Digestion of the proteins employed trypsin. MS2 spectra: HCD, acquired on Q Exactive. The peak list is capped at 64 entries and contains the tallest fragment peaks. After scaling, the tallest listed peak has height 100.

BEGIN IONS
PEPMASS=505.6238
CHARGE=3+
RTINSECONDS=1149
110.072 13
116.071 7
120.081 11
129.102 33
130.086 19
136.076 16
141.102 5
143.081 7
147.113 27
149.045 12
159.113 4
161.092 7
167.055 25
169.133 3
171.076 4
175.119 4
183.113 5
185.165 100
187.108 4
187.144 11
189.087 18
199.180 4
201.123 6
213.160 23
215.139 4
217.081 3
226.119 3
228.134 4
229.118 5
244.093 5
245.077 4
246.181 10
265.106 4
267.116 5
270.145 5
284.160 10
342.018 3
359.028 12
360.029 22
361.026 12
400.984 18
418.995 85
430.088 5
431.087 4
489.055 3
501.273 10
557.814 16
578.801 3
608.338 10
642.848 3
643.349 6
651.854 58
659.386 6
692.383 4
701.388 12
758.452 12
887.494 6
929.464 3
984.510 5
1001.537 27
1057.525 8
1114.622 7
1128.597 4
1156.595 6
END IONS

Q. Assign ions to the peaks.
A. y1+ +K at 147.113; y2+ +V at 246.181; y5+ +REQ at 659.386; y6+ +V at 758.452; y7+ +E at 887.494; y8+ +N at 1001.537; y8++ at 501.273; y9+ +I at 1114.622; y9++ at 557.814; y10++ +T at 608.338; y11++ +S at 651.854; y12++ +V at 701.388; b2+ +IV at 213.160; y1-H2O+ at 129.102; y1-NH3+ at 130.086; y8-NH3+ at 984.510; y11-H2O++ at 642.848; y12-H2O++ at 692.383; a2+ at 185.165; int VS-CO at 159.113; int ST-CO at 161.092; int ST-H2O at 171.076; int VS at 187.108; int TI-CO at 187.144; int ST at 189.087; int EV-CO at 201.123; int TI at 215.139; int IN at 228.134; int EV at 229.118; int NE at 244.093

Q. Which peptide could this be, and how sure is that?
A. IVSTINEVREQVK
Estimated confidence: 0.99